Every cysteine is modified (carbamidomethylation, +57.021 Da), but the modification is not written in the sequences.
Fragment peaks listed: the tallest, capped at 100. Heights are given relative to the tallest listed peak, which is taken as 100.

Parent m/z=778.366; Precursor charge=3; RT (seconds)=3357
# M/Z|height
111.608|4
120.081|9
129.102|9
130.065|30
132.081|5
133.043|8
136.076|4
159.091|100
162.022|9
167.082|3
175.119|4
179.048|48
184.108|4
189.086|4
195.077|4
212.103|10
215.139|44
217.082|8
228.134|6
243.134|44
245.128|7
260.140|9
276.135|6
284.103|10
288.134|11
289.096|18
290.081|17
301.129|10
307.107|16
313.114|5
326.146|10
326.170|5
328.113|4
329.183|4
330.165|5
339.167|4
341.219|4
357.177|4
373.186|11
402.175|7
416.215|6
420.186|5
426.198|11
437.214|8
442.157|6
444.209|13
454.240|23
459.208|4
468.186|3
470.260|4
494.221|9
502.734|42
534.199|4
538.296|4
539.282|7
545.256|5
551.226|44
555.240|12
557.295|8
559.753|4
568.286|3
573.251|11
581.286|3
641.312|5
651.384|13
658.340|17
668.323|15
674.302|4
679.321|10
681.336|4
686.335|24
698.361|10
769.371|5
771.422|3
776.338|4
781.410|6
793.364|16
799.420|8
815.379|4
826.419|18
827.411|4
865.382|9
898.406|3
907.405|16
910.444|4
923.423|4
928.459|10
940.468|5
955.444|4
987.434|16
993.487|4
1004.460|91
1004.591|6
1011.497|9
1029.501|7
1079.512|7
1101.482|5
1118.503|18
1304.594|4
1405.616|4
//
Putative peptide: IESEGGLIETWNPNNKPFQC (confident)
Mods: only the fixed ones
Theoretical neutral mass: 2332.0794 Da
Explained intensity: 76%
Bonds covered: 17 of 19
Protein: Glycinin G1 (GY1, P04776)
Precursor neutral mass: 2332.076 Da
Residues whose order the peaks leave open: I1-E2
What each peak is: 179.048 is y_1, 307.107 is y_2, 551.226 is y_4, 679.321 is y_5, 793.364 is y_6, 907.405 is y_7, 1004.460 is y_8, 502.734 is y_8++, 1118.503 is y_9, 559.753 is y_9++, 243.134 is b_2, 330.165 is b_3, 459.208 is b_4, 573.251 is b_6, 686.335 is b_7, 799.420 is b_8, 928.459 is b_9, 1029.501 is b_10, 940.468 is b_17++, 289.096 is y_2-H2O, 290.081 is y_2-NH3, 534.199 is y_4-NH3, 776.338 is y_6-NH3, 987.434 is y_8-NH3, 494.221 is y_8-NH3++, 1101.482 is y_9-NH3, 815.379 is y_13-H2O++, 555.240 is b_6-H2O, 668.323 is b_7-H2O, 781.410 is b_8-H2O, 910.444 is b_9-H2O, 1011.497 is b_10-H2O, 215.139 is a_2, 545.256 is a_6, 658.340 is a_7, 771.422 is a_8, 184.108 is internal NP-CO, 189.086 is internal ES-CO, 212.103 is internal NP, 217.082 is internal ES, 228.134 is internal GGL, 245.128 is internal PF, 260.140 is internal TW-CO, 276.135 is internal FQ, 288.134 is internal TW, 301.129 is internal WN, 326.146 is internal NPN, 341.219 is internal GGLI, 357.177 is internal EGGL, 373.186 is internal PFQ, 402.175 is internal TWN, 454.240 is internal PNNK, 698.361 is internal PNNKPF, 120.081 is F immonium, 133.043 is C(cam) immonium, 159.091 is W immonium

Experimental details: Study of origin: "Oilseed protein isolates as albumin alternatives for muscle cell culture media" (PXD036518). Experimental condition: organism: Glycine max; material: soybean protein isolate; extract: alkaline extraction, acid precipitation, soluble at pH 7.2, ultrafiltration 3 kDa. enzyme=trypsin. Recorded with HCD fragmentation (instrument: Orbitrap Exploris 480).